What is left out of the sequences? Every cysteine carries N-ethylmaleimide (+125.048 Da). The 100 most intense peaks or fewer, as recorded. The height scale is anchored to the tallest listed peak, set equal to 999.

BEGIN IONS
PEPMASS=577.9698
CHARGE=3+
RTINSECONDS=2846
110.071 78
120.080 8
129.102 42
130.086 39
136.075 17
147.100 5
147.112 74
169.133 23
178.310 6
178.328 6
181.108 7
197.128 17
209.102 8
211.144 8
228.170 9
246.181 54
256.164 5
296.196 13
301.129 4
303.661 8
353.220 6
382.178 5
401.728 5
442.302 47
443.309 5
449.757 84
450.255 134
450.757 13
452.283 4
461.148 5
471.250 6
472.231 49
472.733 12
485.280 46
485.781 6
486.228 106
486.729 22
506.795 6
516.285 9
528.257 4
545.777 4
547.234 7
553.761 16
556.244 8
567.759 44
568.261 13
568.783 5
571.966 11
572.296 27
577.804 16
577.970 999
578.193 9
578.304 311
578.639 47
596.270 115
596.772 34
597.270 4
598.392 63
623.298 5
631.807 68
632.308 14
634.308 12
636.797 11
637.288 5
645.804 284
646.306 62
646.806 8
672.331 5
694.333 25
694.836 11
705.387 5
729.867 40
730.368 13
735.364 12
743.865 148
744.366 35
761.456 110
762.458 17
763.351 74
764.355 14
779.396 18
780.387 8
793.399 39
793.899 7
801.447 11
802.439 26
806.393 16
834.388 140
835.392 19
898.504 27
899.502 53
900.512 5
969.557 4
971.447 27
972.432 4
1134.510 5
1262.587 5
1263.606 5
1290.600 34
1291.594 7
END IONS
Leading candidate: RQWYEAHYGVPVVK (confidence 0.99)
PTMs: none
Chemical formula: C82H118N22O20
Calculated mass: 1730.8893 Da
Precursor mass error: -1.0 ppm
Share of listed intensity explained: 84%
Termini: one end was not made by the enzyme
Stretches of unproven order: R1-W3
Identified fragments:
  577.970 p+++
  578.304 p+++ isotope
  645.804 b10++
  743.865 b12++
  834.388 b6
  596.270 b9++
  761.456 y7
  486.228 b7++
  449.757 y8++
  110.071 imm H
  763.351 b5
  147.112 y1
  598.392 y6
  646.306 b10++ isotope
  246.181 y2
  578.639 p+++ 2nd isotope
  442.302 y4
  485.280 y9++
  567.759 b8++
  129.102 y1-H2O
  793.399 b13++
  130.086 y1-NH3
  744.366 b12++ isotope
  1290.600 b10
  596.772 b9++ isotope
  971.447 b7
  572.296 p-NH3+++
  694.333 b11++
  169.133 internal VP-CO
  486.729 b7++ isotope
  835.392 b6 isotope
  779.396 y13-H2O++
  197.128 internal VP
  762.458 y7 isotope
  136.075 imm Y
  806.393 a6
  764.355 b5 isotope
  296.196 internal VPV
  568.261 b8++ isotope
  634.308 b4
  636.797 b10-H2O++
  571.966 p-H2O+++
  694.836 b11++ isotope
  228.170 y2-H2O
  646.806 b10++ 2nd isotope
  209.102 internal AH
  793.899 b13++ isotope
  1291.594 b10 isotope
  181.108 internal AH-CO
  471.250 b3
  485.781 y9++ isotope
  353.220 internal GVPV
  382.178 b5++
  1134.510 b8
  637.288 b10-NH3++
  443.309 y4 isotope
  969.557 y9
  597.270 b9++ 2nd isotope
  301.129 internal HY

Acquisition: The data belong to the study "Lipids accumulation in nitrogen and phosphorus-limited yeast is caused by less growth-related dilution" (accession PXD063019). Species listed for the study: Yarrowia lipolytica and Rhodotorula toruloides. Recorded for this sample: strain: IFO0880; material: cells; method: label-free data-dependent acquisition, Orbitrap Fusion Lumos. Proteins were subjected to digestion with trypsin. For these spectra the fragmentation method was HCD.